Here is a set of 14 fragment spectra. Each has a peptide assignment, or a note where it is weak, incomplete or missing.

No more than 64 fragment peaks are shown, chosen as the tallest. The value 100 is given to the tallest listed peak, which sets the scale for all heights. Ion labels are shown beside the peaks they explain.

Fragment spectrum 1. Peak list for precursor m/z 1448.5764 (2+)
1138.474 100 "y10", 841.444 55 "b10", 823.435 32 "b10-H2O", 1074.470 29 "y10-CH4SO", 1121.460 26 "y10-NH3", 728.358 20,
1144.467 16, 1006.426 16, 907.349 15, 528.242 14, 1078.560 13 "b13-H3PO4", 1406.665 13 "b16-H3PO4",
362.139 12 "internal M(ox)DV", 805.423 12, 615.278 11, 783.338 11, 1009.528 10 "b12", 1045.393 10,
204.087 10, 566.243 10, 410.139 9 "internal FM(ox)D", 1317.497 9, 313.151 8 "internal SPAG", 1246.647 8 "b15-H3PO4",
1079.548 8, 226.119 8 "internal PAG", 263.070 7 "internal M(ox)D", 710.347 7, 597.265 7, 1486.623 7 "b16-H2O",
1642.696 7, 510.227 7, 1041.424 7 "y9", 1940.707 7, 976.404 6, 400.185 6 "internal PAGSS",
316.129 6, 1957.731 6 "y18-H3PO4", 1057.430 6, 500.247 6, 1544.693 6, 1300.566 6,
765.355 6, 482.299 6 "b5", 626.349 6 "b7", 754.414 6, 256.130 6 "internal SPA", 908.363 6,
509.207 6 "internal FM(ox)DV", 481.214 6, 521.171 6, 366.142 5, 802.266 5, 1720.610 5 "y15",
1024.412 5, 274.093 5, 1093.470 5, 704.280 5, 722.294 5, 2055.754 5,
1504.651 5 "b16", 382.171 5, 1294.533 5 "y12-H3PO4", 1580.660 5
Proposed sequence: LLSPAGSSGAPAS(ph)PAC(cam)SS(ph)PPSSEFM(ox)DVN
Confidence in the match: 0.80
Other candidates: LLSPAGSSGAPAS(ph)PAC(cam)S(ph)SPPSSEFM(ox)DVN (0.10)
The peaks do not settle the modification site.
Protein match: Ubiquitin carboxyl-terminal hydrolase 11 (USP11, P51784)

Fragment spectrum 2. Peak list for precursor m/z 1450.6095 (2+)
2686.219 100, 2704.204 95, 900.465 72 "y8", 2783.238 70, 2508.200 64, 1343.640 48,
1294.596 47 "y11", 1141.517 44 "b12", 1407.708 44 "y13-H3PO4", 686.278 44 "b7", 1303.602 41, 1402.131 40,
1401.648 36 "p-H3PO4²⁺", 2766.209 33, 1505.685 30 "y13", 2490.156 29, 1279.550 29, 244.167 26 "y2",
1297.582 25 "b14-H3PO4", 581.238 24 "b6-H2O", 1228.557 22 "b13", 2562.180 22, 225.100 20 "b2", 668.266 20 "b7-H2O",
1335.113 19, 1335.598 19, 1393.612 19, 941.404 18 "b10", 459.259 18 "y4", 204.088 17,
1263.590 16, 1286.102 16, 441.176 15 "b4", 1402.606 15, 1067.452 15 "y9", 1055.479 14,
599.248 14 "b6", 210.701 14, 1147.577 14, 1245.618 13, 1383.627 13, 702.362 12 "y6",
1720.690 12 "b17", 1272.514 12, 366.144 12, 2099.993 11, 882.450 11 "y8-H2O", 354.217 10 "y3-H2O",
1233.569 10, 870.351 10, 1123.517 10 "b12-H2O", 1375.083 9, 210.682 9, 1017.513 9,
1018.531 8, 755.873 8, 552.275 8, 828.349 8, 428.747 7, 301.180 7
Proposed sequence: SHSESASPSALSSS(ph)PNNLS(ph)PTGWSQPK
Confidence in the match: 0.98
Bonds covered: 15 of 26
Protein match: RAF proto-oncogene serine/threonine-protein kinase (RAF1, P04049)

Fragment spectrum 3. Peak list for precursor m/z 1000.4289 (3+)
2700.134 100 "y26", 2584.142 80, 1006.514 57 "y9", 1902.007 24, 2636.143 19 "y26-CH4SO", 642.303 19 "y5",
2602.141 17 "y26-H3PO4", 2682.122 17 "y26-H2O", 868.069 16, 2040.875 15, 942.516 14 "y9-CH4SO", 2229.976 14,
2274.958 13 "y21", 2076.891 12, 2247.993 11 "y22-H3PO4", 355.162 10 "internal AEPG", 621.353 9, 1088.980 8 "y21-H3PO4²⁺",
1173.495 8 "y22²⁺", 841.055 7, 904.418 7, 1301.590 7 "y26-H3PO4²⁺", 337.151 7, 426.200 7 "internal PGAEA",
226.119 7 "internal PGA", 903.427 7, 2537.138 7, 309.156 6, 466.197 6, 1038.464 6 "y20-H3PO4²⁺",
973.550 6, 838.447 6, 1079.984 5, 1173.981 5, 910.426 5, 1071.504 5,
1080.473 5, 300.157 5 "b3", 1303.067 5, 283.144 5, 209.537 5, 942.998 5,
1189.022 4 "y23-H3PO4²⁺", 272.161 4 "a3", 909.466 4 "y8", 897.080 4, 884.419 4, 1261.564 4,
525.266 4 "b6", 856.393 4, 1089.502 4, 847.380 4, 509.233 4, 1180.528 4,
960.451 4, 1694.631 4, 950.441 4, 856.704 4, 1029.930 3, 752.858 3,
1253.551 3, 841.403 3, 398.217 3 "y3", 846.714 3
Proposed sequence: VAEPGAEATS(ph)STGEESGSEHPPAVPM(ox)HNK
Confidence in the match: 0.25
Other candidates: VAEPGAEATSSTGEESGS(ph)EHPPAVPM(ox)HNK (0.25); VAEPGAEATSS(ph)TGEESGSEHPPAVPM(ox)HNK (0.20); VAEPGAEATSSTGEES(ph)GSEHPPAVPM(ox)HNK (0.15)
The peaks do not settle the modification site.
Protein match: Ribosomal RNA processing protein 1 homolog B (RRP1B, Q14684)

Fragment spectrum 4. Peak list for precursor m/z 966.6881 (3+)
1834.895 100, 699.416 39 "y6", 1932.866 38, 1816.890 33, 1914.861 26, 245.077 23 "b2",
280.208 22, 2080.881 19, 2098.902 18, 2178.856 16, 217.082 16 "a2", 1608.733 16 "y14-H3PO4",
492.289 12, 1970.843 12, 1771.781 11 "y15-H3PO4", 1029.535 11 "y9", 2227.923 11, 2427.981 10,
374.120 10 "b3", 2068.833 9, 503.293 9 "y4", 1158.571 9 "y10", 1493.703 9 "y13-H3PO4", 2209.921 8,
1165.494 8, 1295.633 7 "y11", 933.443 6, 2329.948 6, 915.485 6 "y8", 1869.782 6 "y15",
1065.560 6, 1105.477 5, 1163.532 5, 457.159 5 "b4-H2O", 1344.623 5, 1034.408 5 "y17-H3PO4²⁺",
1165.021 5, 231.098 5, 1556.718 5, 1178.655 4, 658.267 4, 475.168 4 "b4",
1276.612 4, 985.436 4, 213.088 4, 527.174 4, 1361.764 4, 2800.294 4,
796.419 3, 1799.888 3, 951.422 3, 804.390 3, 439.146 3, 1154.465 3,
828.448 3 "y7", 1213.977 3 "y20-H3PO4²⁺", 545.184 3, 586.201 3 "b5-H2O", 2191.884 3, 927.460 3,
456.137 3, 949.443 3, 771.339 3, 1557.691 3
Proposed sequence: DEETEES(ph)EYDS(ph)EHENSEPVTNIR
Confidence in the match: 0.90
Bonds covered: 11 of 22
Protein match: Pericentriolar material 1 protein (PCM1, Q15154)

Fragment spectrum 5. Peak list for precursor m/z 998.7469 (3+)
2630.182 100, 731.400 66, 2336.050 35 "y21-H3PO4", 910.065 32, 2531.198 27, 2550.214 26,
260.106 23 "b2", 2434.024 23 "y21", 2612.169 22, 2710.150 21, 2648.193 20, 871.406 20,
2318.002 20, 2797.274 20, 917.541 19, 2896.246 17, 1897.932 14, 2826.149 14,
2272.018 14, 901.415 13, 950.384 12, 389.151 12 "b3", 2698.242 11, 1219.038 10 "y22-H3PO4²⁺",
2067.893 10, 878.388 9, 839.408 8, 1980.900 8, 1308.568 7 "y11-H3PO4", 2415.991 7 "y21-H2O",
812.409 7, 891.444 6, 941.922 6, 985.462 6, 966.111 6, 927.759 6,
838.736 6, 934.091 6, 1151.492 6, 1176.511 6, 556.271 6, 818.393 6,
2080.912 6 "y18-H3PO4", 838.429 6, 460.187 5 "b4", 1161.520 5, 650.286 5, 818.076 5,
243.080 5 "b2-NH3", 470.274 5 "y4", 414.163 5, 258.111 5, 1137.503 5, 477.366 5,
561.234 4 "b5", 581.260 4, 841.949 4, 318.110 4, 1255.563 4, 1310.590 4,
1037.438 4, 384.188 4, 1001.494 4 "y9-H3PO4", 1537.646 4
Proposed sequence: MQEATPSAQATNETQM(ox)C(cam)YAS(ph)LDHSVK
Confidence in the match: 0.85
Bonds covered: 5 of 25
Protein match: T-cell receptor-associated transmembrane adapter 1 (TRAT1, Q6PIZ9)

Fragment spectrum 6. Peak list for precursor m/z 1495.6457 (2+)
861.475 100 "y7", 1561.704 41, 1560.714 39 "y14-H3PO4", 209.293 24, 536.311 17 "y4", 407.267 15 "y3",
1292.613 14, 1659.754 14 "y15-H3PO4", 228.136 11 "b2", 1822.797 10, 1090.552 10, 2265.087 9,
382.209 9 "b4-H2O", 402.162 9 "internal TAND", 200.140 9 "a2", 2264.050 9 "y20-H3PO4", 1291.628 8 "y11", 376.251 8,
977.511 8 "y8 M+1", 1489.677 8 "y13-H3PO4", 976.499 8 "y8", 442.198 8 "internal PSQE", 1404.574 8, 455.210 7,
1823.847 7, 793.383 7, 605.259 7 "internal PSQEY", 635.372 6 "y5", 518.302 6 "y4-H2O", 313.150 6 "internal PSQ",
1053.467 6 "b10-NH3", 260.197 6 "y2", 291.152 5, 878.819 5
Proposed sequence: NLTANDPSQEYVAS(ph)EGEEDPEVEFLK
Confidence in the match: 0.90
Bonds covered: 8 of 25
Protein match: Corepressor interacting with RBPJ 1 (CIR1, Q86X95)

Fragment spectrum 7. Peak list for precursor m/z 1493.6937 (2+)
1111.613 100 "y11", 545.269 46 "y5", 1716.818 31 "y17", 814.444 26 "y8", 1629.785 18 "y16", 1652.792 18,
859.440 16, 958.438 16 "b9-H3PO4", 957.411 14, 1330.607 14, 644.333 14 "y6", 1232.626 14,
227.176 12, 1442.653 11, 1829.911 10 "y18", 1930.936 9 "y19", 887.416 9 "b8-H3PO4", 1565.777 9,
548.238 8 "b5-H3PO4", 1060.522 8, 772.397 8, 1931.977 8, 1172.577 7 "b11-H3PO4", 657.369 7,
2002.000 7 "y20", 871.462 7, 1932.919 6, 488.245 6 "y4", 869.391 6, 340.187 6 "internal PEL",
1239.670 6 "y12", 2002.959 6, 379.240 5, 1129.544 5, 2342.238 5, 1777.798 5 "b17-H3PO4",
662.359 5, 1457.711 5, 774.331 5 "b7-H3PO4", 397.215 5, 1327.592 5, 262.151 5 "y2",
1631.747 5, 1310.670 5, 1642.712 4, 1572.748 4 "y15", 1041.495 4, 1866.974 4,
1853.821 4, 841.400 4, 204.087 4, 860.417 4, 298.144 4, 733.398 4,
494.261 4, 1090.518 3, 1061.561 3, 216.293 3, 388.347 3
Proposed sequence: S(ph)YVSEPELATLSGDM(ox)AQPSLGLVGPESR
Confidence in the match: 0.60
Other candidates: SYVS(ph)EPELATLSGDM(ox)AQPSLGLVGPESR (0.40)
The peaks do not settle the modification site.
Protein match: Pleckstrin homology domain-containing family A member 7 (PLEKHA7, Q6IQ23)

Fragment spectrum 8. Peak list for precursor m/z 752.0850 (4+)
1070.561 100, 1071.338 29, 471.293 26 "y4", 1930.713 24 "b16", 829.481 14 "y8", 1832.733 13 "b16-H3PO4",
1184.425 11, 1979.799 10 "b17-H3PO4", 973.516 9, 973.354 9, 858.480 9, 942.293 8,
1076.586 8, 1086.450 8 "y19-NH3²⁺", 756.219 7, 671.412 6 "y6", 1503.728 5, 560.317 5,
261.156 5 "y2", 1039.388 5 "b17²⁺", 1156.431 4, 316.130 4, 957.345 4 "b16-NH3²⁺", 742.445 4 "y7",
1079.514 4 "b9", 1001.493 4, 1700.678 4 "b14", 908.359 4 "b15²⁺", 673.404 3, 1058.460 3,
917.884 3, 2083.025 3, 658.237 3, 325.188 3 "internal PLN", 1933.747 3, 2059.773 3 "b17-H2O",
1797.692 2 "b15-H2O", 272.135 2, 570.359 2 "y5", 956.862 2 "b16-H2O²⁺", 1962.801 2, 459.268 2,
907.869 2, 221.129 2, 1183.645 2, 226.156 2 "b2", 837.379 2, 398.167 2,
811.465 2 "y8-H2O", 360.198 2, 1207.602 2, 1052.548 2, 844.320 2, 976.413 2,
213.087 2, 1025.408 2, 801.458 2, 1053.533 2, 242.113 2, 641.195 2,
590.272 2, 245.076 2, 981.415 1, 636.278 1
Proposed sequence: KPVNYSQFDHS(ph)DSDDDFVSATVPLNK
Confidence in the match: 0.45
Other candidates: KPVNYSQFDHSDS(ph)DDDFVSATVPLNK (0.40)
The peaks do not settle the modification site.
Protein match: RAD51-associated protein 1 (RAD51AP1, Q96B01)

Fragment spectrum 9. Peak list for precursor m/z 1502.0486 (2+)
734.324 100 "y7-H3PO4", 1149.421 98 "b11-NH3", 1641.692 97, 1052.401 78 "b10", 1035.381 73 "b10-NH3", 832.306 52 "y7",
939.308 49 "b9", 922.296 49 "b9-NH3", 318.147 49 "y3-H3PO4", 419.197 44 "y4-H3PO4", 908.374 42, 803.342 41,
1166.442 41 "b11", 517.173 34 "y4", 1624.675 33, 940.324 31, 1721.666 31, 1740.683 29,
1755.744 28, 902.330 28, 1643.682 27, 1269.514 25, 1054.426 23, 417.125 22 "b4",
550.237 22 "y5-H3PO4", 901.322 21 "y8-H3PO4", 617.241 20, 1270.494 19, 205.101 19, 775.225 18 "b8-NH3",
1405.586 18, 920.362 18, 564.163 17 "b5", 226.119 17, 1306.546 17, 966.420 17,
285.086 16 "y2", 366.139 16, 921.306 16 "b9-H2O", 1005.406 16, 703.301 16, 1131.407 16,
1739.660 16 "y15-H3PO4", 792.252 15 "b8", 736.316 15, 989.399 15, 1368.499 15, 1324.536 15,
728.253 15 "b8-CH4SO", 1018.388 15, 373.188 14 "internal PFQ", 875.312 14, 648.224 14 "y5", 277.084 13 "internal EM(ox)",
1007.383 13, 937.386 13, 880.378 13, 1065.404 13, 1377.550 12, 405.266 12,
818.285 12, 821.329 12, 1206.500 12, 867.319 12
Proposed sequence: DDGEM(ox)GGNFLNPFQSESYS(ph)PSMTMS(ph)V
Confidence in the match: 0.75
Other candidates: DDGEM(ox)GGNFLNPFQS(ph)ESYSPSMTMS(ph)V (0.05); DDGEM(ox)GGNFLNPFQSES(ph)YSPSMTMS(ph)V (0.05)
The peaks do not settle the modification site.
Protein match: Single-stranded DNA-binding protein 2 (SSBP2, P81877)

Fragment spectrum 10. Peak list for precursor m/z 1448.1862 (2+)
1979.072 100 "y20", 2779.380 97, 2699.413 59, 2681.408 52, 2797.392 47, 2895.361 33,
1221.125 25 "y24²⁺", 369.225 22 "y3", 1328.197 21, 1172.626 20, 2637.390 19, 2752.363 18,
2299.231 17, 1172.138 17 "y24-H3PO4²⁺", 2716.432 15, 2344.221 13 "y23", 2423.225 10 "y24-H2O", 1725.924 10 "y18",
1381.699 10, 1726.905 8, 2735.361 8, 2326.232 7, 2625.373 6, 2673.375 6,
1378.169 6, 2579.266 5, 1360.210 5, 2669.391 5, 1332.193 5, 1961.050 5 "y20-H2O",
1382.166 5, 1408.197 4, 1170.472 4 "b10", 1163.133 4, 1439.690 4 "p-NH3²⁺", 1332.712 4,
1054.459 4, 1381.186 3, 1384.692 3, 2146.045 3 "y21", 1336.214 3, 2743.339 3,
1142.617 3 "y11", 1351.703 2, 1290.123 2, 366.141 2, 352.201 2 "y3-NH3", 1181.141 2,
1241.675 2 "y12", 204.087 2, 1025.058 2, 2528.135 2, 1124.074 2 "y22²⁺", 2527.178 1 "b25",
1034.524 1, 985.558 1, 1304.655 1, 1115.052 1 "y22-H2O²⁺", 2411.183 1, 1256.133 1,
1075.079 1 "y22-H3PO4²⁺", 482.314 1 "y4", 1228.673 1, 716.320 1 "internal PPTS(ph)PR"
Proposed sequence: TVSS(ph)PPTS(ph)PRPGSAATVSASTSNIIPPR
Confidence in the match: 0.55
Other candidates: T(ph)VSSPPTS(ph)PRPGSAATVSASTSNIIPPR (0.20)
The peaks do not settle the modification site.

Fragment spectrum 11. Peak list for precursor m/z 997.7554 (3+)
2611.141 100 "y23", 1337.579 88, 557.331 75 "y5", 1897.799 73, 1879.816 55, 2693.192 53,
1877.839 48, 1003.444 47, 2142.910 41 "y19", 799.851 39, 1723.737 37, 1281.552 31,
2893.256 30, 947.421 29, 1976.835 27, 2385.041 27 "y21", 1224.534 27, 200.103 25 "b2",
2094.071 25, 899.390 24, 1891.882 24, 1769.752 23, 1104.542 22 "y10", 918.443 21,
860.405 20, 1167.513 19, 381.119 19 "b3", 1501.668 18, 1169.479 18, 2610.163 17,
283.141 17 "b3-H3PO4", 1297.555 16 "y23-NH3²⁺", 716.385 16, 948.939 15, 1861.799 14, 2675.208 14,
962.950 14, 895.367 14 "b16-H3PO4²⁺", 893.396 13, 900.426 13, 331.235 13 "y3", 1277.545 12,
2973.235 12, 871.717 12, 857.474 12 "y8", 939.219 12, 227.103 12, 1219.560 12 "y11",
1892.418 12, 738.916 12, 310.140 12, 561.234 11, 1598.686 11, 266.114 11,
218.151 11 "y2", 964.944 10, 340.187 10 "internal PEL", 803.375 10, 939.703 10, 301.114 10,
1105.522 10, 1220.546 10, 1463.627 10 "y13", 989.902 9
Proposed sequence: AQT(ph)PENKPGHMEQDEDSC(cam)TAQPELAK
Confidence in the match: 0.90
Bonds covered: 11 of 25
Protein match: Protein phosphatase Slingshot homolog 2 (SSH2, Q76I76)

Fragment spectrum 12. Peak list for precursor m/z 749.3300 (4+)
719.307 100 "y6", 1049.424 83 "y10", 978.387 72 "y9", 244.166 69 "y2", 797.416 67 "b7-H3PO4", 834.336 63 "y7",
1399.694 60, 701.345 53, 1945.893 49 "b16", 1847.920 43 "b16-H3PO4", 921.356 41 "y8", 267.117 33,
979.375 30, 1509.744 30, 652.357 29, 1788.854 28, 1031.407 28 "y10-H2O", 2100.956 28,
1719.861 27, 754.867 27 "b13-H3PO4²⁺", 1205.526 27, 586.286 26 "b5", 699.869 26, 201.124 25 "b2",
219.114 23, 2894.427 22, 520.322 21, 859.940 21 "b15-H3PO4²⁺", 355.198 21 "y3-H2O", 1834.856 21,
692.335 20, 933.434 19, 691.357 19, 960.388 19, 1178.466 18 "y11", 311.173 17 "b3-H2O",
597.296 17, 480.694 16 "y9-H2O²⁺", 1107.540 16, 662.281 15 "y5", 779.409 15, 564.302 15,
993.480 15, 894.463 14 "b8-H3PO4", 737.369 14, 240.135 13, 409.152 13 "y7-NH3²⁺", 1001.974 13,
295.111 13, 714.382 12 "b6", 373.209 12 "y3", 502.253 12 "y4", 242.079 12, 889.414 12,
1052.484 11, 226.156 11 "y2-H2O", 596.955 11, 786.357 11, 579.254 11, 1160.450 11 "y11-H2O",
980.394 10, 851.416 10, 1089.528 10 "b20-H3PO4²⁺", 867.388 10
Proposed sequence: VTQQEKT(ph)PPPRPS(ph)PLEAGSDGC(cam)EEPK
Confidence in the match: 0.99
Bonds covered: 13 of 25
Protein match: Spindlin interactor and repressor of chromatin-binding protein (SPINDOC, Q9BUA3)

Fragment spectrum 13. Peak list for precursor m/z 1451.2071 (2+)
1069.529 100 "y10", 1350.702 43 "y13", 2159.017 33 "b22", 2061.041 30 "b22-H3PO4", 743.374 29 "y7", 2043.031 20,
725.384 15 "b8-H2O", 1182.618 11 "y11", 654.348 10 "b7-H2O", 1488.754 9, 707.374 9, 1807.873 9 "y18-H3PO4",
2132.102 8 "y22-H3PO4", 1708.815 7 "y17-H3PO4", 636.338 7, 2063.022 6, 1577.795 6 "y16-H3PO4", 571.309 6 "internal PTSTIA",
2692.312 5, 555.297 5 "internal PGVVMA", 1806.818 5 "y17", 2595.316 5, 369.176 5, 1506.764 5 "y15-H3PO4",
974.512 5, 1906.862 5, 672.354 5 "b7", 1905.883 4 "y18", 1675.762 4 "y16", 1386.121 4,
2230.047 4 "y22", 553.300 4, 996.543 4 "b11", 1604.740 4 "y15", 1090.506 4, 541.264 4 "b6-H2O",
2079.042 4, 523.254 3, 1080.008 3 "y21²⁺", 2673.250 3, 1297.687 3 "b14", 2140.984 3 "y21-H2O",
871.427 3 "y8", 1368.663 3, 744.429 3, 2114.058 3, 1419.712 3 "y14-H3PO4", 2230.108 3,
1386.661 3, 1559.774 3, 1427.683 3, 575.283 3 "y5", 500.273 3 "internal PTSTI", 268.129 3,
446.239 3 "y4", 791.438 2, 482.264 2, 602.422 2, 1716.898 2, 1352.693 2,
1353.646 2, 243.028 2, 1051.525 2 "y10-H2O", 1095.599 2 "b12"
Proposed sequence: TAPTSTIAPGVVMASS(ph)PALPTQPAEEAAR
Confidence in the match: 0.95
Bonds covered: 13 of 28
Protein match: Cyclic AMP-responsive element-binding protein 1 (CREB1, P16220)

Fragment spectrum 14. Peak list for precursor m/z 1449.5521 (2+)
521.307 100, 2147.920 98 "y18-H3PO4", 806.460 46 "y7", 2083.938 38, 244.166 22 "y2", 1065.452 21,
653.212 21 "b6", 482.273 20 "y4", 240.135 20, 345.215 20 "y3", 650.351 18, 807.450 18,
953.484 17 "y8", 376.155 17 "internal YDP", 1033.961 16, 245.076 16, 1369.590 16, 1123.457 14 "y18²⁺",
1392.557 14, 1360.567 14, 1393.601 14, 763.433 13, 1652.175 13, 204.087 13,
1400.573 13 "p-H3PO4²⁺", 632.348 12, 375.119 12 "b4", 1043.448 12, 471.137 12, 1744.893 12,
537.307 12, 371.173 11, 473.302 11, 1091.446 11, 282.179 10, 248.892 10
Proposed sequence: DGDSYDPYDFS(ph)DTEEEM(ox)PQVHTPK
Confidence in the match: 0.45
Other candidates: DGDSYDPYDFSDT(ph)EEEM(ox)PQVHTPK (0.45)
The peaks do not settle the modification site.
Protein match: DNA replication licensing factor MCM3 (MCM3, P25205)

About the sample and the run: Origin (species): Homo sapiens. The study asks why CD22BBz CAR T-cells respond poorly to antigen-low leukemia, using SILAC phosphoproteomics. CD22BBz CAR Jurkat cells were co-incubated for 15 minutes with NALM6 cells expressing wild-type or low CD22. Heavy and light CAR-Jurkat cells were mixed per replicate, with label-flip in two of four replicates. Digestion of the proteins employed trypsin. For these measurements the instrument was Q Exactive HF-X. Peaks come from MaxQuant's processed lists, in which most multiply charged fragments are given as 1+.